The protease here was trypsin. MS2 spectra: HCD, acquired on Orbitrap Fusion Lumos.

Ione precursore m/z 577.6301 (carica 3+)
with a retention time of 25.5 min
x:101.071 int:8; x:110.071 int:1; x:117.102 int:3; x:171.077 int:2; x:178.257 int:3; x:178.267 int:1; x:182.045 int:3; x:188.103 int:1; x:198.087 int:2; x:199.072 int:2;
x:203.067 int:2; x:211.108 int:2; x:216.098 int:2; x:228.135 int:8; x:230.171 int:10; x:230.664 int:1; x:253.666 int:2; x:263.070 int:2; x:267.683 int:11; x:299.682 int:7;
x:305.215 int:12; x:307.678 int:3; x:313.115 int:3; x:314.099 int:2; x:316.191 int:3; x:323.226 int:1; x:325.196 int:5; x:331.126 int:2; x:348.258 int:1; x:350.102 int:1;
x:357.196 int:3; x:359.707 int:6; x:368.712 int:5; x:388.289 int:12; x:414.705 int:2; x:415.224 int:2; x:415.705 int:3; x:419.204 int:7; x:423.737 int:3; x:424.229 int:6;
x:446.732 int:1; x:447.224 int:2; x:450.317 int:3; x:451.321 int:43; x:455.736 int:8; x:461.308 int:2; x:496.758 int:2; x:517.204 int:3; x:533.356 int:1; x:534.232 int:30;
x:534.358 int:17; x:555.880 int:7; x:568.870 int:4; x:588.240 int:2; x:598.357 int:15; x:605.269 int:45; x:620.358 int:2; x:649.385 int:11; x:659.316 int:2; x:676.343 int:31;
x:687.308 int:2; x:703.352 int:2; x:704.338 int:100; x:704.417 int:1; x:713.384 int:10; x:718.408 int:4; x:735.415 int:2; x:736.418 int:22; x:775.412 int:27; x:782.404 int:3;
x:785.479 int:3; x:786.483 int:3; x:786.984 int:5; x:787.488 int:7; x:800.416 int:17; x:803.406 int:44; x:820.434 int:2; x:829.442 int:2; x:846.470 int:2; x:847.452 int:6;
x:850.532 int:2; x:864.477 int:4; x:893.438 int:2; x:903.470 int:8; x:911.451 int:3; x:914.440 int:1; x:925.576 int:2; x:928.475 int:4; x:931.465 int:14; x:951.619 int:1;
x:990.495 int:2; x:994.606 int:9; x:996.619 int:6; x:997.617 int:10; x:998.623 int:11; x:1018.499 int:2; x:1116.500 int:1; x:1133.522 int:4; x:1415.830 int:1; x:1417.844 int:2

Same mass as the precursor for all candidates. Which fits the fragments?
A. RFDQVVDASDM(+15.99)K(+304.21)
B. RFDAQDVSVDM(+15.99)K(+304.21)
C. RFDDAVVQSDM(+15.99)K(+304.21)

Candidate C, RFDDAVVQSDM(+15.99)K(+304.21).

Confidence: confident, 99%
Ion assignments:
451.321,y1
598.357,y2
299.682,y2^2
713.384,y3
357.196,y3^2
800.416,y4
928.475,y5
419.204,b3
534.232,b4
605.269,b5
704.338,b6
803.406,b7
931.465,b8
1018.499,b9
1133.522,b10
534.358,y2-CH4SO
267.683,y2-CH4SO^2
649.385,y3-CH4SO
325.196,y3-CH4SO^2
736.418,y4-CH4SO
782.404,y4-H2O
864.477,y5-CH4SO
911.451,y5-NH3
455.736,y5-H2O^2
517.204,b4-NH3
588.240,b5-NH3
687.308,b6-NH3
914.440,b8-NH3
1116.500,b10-NH3
676.343,a6
775.412,a7
903.470,a8
188.103,internal-QS-CO
198.087,internal-QS-H2O
203.067,internal-SD
216.098,internal-QS
228.135,internal-VQ
263.070,internal-DM(+15.99)
313.115,internal-QSD-H2O
331.126,internal-QSD
350.102,internal-SDM(+15.99)
101.071,Q immonium
305.215,intact tag